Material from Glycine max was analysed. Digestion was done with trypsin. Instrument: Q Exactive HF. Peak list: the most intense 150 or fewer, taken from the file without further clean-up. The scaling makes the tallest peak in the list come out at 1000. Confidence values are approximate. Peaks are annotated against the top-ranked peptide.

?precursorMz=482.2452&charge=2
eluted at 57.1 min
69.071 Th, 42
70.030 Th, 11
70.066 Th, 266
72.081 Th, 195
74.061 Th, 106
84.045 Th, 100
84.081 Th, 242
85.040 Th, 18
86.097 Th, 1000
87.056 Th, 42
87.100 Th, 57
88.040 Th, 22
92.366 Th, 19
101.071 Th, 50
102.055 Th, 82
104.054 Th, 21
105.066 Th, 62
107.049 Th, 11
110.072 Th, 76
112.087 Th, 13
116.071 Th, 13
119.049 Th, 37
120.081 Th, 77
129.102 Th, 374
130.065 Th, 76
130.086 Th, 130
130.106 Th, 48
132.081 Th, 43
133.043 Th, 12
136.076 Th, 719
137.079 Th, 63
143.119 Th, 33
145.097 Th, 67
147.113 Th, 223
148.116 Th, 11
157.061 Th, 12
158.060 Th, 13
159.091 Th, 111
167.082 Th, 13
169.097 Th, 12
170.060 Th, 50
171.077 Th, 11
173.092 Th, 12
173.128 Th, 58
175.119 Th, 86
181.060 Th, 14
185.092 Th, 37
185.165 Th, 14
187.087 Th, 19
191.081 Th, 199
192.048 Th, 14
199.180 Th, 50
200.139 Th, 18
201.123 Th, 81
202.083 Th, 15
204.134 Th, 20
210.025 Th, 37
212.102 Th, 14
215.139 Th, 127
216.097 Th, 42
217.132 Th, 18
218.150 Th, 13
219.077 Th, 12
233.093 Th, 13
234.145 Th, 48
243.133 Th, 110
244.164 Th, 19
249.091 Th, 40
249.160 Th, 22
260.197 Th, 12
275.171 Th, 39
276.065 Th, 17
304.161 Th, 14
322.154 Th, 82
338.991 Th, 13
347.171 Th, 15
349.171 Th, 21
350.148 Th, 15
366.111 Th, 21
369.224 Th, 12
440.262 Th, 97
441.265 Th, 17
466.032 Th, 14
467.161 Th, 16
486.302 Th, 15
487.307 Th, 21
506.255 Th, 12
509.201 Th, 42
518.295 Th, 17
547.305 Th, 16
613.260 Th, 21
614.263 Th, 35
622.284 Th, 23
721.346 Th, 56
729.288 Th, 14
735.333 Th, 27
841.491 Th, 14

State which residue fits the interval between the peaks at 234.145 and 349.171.
The gap is 115.026, which matches aspartate (D), residue mass 115.027.

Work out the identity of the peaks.
86.097  imm L/I
129.102  y(1)-18
84.081  imm K-17
147.113  y(1)
72.081  imm V
130.086  y(1)-17
215.139  a(2)
243.133  b(2)
84.045  imm E-18
102.055  imm E
87.100  imm L/I 13C
721.346  y(6)
130.106  y(1)-18 13C
234.145  y(2)
509.201  y(4)
622.284  y(5)
88.040  imm D
349.171  y(3)
133.043  imm C(cam)
148.116  y(1) 13C

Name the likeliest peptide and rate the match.
LEVLC[Carbamidomethyl]DSK
Assignment confidence: near certain, 99%

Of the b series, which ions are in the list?
b2.

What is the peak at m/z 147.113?
m/z: 147.113 | Ion: y(1) | Description: the last residue (K), charge 1+

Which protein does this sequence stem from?
non-reducing end alpha-L-arabinofuranosidase (LOC100806458, I1JMY1), residues 122 to 129.

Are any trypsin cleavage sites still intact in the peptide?
No missed cleavages.